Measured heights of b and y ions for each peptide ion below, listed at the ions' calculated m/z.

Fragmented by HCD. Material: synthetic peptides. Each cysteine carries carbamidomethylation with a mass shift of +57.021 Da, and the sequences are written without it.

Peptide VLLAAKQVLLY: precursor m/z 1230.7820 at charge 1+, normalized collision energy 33
(213.160 21) "b2"
(326.244 27) "b3"
(397.281 29) "b4"
(468.318 33) "b5"
(596.413 19) "b6"
(724.472 100) "b7"
(763.471 10) "y6"
(823.540 73) "b8"
(936.624 43) "b9"
(1049.708 28) "b10"

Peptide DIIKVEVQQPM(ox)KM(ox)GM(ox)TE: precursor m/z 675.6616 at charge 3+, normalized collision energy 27
(148.060 29) "y1"
(229.118 53) "b2"
(249.108 48) "y2"
(342.202 15) "b3"
(396.144 2) "y3"
(399.242 7) "b7^2"
(463.271 20) "b8^2"
(470.297 6) "b4"
(486.695 100) "y8^2"
(527.301 12) "b9^2"
(550.725 2) "y9^2"
(569.366 25) "b5"
(575.827 2) "b10^2"
(600.200 4) "y5"
(698.408 46) "b6"
(713.392 4) "b12^2"
(728.295 12) "y6"
(797.477 50) "b7"
(815.421 8) "b14^2"
(842.391 7) "y14^2"
(875.331 5) "y7"
(888.938 12) "b15^2"
(898.933 6) "y15^2"
(925.535 38) "b8"
(972.383 85) "y8"
(1053.594 19) "b9"

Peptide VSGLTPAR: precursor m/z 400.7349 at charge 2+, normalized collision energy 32
(175.119 47) "y1"
(187.108 27) "b2"
(244.129 9) "b3"
(343.209 25) "y3"
(444.257 34) "y4"
(557.341 9) "y5"
(614.362 78) "y6"
(701.394 100) "y7"

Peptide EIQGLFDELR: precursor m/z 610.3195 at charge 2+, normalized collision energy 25
(175.119 7) "y1"
(243.134 13) "b2"
(288.203 8) "y2"
(340.174 3) "y5^2"
(371.193 11) "b3"
(396.716 2) "y6^2"
(417.246 12) "y3"
(425.227 1) "y7^2"
(428.214 8) "b4"
(489.256 39) "y8^2"
(532.273 38) "y4"
(541.298 5) "b5"
(545.798 3) "y9^2"
(679.341 100) "y5"
(688.366 1) "b6"
(792.425 16) "y6"
(803.393 1) "b7"
(849.446 86) "y7"
(932.436 1) "b8"
(977.505 30) "y8"
(1045.520 1) "b9"
(1090.589 1) "y9"

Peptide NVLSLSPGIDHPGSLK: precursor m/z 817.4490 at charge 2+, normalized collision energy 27
(147.113 2) "y1"
(214.119 36) "b2"
(327.203 24) "b3"
(404.250 2) "y4"
(414.235 15) "b4"
(501.303 19) "y5"
(510.777 10) "y10^2"
(527.319 3) "b5"
(554.293 7) "y11^2"
(610.835 3) "y12^2"
(614.351 11) "b6"
(638.362 13) "y6"
(654.351 9) "y13^2"
(710.893 28) "y14^2"
(711.404 7) "b7"
(753.389 6) "y7"
(760.428 1) "y15^2"
(866.473 1) "y8"
(923.495 8) "y9"
(1020.547 100) "y10"
(1107.579 58) "y11"
(1133.595 5) "b11"
(1220.663 19) "y12"
(1307.695 37) "y13"
(1420.779 19) "y14"
(1487.785 1) "b15"

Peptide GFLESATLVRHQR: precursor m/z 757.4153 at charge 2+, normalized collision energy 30
(175.119 100) "y1"
(205.097 31) "b2"
(303.178 12) "y2"
(318.181 34) "b3"
(404.749 8) "y6^2"
(440.236 62) "y3"
(534.307 70) "y9^2"
(655.370 24) "y11^2"
(1074.594 12) "b10"
(1339.712 41) "b12"